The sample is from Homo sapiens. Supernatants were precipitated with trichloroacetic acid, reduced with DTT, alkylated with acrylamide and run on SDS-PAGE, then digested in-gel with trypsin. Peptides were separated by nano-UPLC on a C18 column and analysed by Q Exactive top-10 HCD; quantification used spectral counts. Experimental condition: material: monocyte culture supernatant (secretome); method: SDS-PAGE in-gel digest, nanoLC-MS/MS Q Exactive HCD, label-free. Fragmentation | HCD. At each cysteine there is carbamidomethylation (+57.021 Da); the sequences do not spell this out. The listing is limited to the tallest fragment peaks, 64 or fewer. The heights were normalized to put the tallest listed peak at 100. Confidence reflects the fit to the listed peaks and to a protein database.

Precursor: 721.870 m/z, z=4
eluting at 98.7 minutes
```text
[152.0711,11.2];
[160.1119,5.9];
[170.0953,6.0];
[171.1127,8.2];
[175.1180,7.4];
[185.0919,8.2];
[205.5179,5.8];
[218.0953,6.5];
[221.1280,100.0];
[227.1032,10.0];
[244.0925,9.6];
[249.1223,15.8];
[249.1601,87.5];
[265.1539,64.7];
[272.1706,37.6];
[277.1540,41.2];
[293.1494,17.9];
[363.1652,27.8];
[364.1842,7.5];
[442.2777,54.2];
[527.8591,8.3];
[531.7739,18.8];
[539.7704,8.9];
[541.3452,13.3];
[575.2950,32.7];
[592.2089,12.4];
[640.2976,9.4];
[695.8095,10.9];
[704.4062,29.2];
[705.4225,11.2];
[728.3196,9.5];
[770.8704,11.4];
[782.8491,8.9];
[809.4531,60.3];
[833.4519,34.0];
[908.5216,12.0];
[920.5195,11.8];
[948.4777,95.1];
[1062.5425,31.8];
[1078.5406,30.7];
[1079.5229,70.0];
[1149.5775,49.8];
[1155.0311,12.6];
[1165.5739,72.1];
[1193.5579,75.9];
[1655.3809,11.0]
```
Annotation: [(948.4777, "y8+"), (1193.5579, "y10+"), (1079.5229, "y9+"), (442.2777, "y4+"), (272.1706, "y2+"), (833.4519, "y7+"), (704.4062, "y6+"), (363.1652, "int. TFN"), (541.3452, "y5+"), (175.1180, "y1+")]
ID: YKNGDLSFKYVKTFNMDEYVGLPR
ID confidence: 0.90
Protein: Glucosamine-6-phosphate deaminase 1 (GNPDA1, P46926)
Precursor neutral mass: 2883.451 Da